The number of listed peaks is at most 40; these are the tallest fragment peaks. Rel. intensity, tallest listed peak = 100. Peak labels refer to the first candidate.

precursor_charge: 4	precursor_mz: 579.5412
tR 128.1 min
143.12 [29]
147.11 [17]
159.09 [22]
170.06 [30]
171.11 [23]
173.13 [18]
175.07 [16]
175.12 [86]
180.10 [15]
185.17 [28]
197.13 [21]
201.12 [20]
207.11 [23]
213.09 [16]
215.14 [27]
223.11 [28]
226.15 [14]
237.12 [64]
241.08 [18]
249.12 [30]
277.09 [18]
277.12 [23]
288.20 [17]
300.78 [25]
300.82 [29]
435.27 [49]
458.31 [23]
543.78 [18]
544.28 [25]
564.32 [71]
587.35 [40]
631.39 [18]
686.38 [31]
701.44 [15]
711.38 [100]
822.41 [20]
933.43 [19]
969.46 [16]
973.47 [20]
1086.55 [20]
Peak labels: 175.12 y1; 288.20 y2; 435.27 y3; 564.32 y4; 711.38 y5; 969.46 y7; 249.12 b6+++; 973.47 b8; 1086.55 b9; 543.78 b9++; 822.41 y6-H2O; 185.17 a2; 277.09 int(M[Oxidation]E); 277.12 int(EF)
Ranked matches:
1. VLHEEHVELLM[Oxidation]EEFEFLR (prob. 99%)
Formula: C105H159N25O32S; Precursor mass error: +2.3 ppm; Matched intensity: 45%; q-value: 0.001; Source protein: Biliverdin reductase A (Blvra, P46844); Location: 119-136; Organism: Rattus norvegicus; Precursor neutral mass: 2314.136 Da

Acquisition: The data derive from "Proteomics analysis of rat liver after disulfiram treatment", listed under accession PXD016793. In terms of species, the sample is from Rattus norvegicus. The protease here was trypsin. The measurements used Q Exactive as the mass spectrometer and HCD for fragmentation.